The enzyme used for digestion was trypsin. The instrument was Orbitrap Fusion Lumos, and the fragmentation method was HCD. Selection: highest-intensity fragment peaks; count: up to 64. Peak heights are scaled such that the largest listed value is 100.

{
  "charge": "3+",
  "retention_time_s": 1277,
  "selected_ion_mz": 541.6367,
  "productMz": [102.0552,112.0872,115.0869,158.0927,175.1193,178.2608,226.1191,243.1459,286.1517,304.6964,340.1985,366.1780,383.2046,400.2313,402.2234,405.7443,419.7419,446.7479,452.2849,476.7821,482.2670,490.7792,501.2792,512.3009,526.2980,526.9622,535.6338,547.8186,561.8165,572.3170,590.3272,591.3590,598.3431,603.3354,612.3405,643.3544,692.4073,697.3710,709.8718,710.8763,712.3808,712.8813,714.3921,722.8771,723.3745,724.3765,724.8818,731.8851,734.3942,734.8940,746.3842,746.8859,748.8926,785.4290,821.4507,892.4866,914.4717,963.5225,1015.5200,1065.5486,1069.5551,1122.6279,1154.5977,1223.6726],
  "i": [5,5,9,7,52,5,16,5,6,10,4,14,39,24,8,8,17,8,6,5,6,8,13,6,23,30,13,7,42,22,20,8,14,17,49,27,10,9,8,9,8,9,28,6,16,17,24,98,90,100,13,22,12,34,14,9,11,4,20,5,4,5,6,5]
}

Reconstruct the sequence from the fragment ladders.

The neutral mass calculated from the precursor m/z 541.6367 and charge 3+ is 1621.888 Da.

From the C-terminus, the y series, with water plus one proton (19.018) as its origin:
y1 175.1193: +156.1015 = R
y3 400.2313: +225.1120 = a mass that would fit P + Q
y4 501.2792: +101.0479 = T
y5 572.3170: +71.0378 = A
y6 643.3544: +71.0374 = A
y7 714.3921: +71.0377 = A
y8 785.4290: +71.0369 = A
y9 914.4717: +129.0427 = E
y10 1015.5200: +101.0483 = T
MH+ exceeds the last y ion by 607.38, corresponding to a mass that would fit F + R, after taking off the terminal +304.21

b ladder, starting at 1.007 for a proton, read from the N-terminus:
b1 452.2849: +451.2776 = F with the terminal +304.21
b? 1122.6279: +670.3430 = unidentified residues
b? 1223.6726: +101.0447 = T
Taking water and the last b ion from MH+ leaves 381.21 = unidentified residues

Across the two ladders, b 452.2849 to the complement of y 1015.5200: 156.10 = R

These steps get as far as [TMTpro]-FRTEAAAAT(225.1120 Da)R, leaving the gaps open.

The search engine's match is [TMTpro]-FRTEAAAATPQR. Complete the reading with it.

Gap 225.1120 -> PQ (225.111)
Whole peptide: calculated 1621.886 Da, measured 1621.888.

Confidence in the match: high
Peak identities: 175.1193 = y1 +R; 400.2313 = y3 +PQ; 501.2792 = y4 +T; 572.3170 = y5 +A; 643.3544 = y6 +A; 714.3921 = y7 +A; 785.4290 = y8 +A; 914.4717 = y9 +E; 1015.5200 = y10 +T; 452.2849 = b1 +[TMTpro]-F; 304.6964 = b2²⁺ +R; 419.7419 = b4²⁺ +TE; 490.7792 = b6²⁺ +AA; 526.2980 = b7²⁺ +A; 1122.6279 = b8 +A; 561.8165 = b8²⁺; 1223.6726 = b9 +T; 612.3405 = b9²⁺; 158.0927 = y1-NH3; 286.1517 = y2-NH3; 383.2046 = y3-NH3; 697.3710 = y7-NH3; 1154.5977 = y11-NH3; 591.3590 = b2-NH3; 692.4073 = b3-NH3; 821.4507 = b4-NH3; 892.4866 = b5-NH3; 446.7479 = b5-NH3²⁺; 963.5225 = b6-NH3; 482.2670 = b6-NH3²⁺; 603.3354 = b9-H2O²⁺; 535.6338 = precursor-H2O³⁺; 226.1191 = internal PQ; 102.0552 = E immonium; 112.0872 = R-NH3 immonium